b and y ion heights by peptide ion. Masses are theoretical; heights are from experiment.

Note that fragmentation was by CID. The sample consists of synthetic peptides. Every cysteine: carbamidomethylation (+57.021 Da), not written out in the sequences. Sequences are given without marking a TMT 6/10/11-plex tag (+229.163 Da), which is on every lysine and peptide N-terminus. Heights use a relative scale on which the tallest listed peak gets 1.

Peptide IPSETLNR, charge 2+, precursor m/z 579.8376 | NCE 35
BEGIN PEAKS
816.421,1.00 = y7
343.254,0.47 = b1
503.294,0.17 = y4
656.382,0.14 = b4
984.556,0.07 = b7
757.429,0.06 = b5
870.513,0.05 = b6
316.672,0.04 = y5^2+
175.119,0.02 = y1
527.339,0.02 = b3
408.714,0.01 = y7^2+
719.368,0.01 = y6
END PEAKS

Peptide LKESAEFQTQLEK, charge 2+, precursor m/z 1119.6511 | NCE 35
BEGIN PEAKS
829.555,1.00 = b3
1409.747,0.84 = y10
1391.793,0.76 = b8
948.528,0.74 = y12^2+
1863.026,0.71 = b12
847.509,0.64 = y5
376.276,0.59 = y1
618.402,0.54 = y3
700.512,0.54 = b2
987.624,0.51 = b5
505.318,0.42 = y2
1251.678,0.40 = y8
1263.735,0.40 = b7
1620.900,0.39 = b10
746.461,0.38 = y4
916.587,0.37 = b4
932.017,0.32 = b12^2+
1733.984,0.31 = b11
975.567,0.30 = y6
1322.715,0.29 = y9
1538.790,0.27 = y11
1492.841,0.23 = b9
696.400,0.22 = b8^2+
810.953,0.22 = b10^2+
867.496,0.19 = b11^2+
1896.048,0.17 = y12
1122.636,0.07 = y7
343.254,0.06 = b1
558.837,0.06 = b6^2+
632.371,0.05 = b7^2+
END PEAKS

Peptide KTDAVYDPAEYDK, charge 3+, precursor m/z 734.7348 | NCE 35
BEGIN PEAKS
626.353,1.00 = b7^2+
951.498,0.53 = y6
402.255,0.39 = b3^2+
700.351,0.32 = y10^2+
376.276,0.24 = y1
913.964,0.22 = b12^2+
487.308,0.20 = b5^2+
710.398,0.19 = b9^2+
654.366,0.17 = y3
568.839,0.12 = b6^2+
783.409,0.12 = y4
476.253,0.10 = y6^2+
491.303,0.08 = y2
774.919,0.08 = b10^2+
803.503,0.08 = b3
874.540,0.08 = b4
615.298,0.07 = y8^2+
674.879,0.07 = b8^2+
688.476,0.07 = b2
856.451,0.07 = b11^2+
587.428,0.05 = b1
854.446,0.05 = y5
1066.525,0.05 = y7
1251.698,0.05 = b7
344.742,0.03 = b2^2+
437.774,0.03 = b4^2+
757.864,0.03 = y11^2+
973.608,0.03 = b5
1136.672,0.03 = b6
1399.694,0.03 = y10
808.388,0.02 = y12^2+
1229.589,0.02 = y8
END PEAKS

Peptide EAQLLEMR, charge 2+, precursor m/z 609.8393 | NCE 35
BEGIN PEAKS
913.519,1.00 = b6
306.159,0.76 = y2
671.393,0.27 = b4
784.477,0.27 = b5
860.466,0.16 = y7
558.308,0.15 = b3
359.213,0.11 = b1
1044.560,0.09 = b7
331.189,0.06 = y5^2+
430.250,0.05 = b2
789.429,0.05 = y6
548.286,0.04 = y4
661.370,0.04 = y5
175.119,0.03 = y1
435.202,0.02 = y3
END PEAKS

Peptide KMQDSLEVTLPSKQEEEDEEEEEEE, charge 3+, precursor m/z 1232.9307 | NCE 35
BEGIN PEAKS
645.860,1.00 = b7^2+
695.394,0.89 = b8^2+
481.281,0.84 = b4^2+
793.273,0.70 = y6
745.918,0.54 = b9^2+
1137.161,0.49 = b14^2+
1290.713,0.38 = b7
1266.203,0.37 = b16^2+
961.554,0.35 = b4
1201.682,0.35 = b15^2+
1330.725,0.35 = b17^2+
1517.281,0.35 = b20^2+
1388.238,0.33 = b18^2+
1389.781,0.32 = b8
802.460,0.25 = b10^2+
1073.131,0.25 = b13^2+
1603.913,0.25 = b10
1452.759,0.24 = b19^2+
524.797,0.22 = b5^2+
1581.802,0.17 = b21^2+
1047.440,0.16 = y15^2+
1161.670,0.16 = b6
1490.829,0.16 = b9
581.339,0.14 = b6^2+
1646.323,0.14 = b22^2+
922.316,0.13 = y7
955.397,0.11 = y13^2+
1103.982,0.11 = y16^2+
587.428,0.08 = b1
846.527,0.06 = b3
1154.505,0.06 = y17^2+
1166.385,0.06 = y9
1552.529,0.06 = y12
718.469,0.05 = b2
998.913,0.05 = y14^2+
1295.428,0.05 = y10
1996.819,0.05 = y14
535.188,0.03 = y4
1037.343,0.03 = y8
1368.619,0.03 = y21^2+
1909.787,0.03 = y13
423.767,0.02 = b3^2+
894.503,0.02 = b12^2+
1268.561,0.02 = y19^2+
1490.162,0.02 = y23^2+
1710.845,0.02 = b23^2+
END PEAKS

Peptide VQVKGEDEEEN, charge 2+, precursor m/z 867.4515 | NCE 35
BEGIN PEAKS
801.425,1.00 = b10^2+
607.861,0.62 = b7^2+
672.382,0.21 = b8^2+
736.904,0.16 = b9^2+
457.297,0.11 = b2
550.347,0.10 = b6^2+
329.239,0.03 = b1
913.624,0.03 = b4
1277.606,0.03 = y9
556.366,0.02 = b3
821.280,0.02 = y7
1178.537,0.02 = y8
1214.714,0.02 = b7
1405.664,0.02 = y10
1099.688,0.01 = b6
END PEAKS

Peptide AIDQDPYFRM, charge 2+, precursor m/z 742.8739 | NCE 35
BEGIN PEAKS
713.344,1.00 = y5
772.404,0.95 = b5
529.318,0.21 = b3
956.429,0.11 = y7
301.207,0.06 = b1
668.348,0.04 = b9^2+
414.291,0.03 = b2
1184.541,0.03 = y9
657.377,0.02 = b4
1032.520,0.02 = b7
1071.456,0.02 = y8
616.291,0.01 = y4
END PEAKS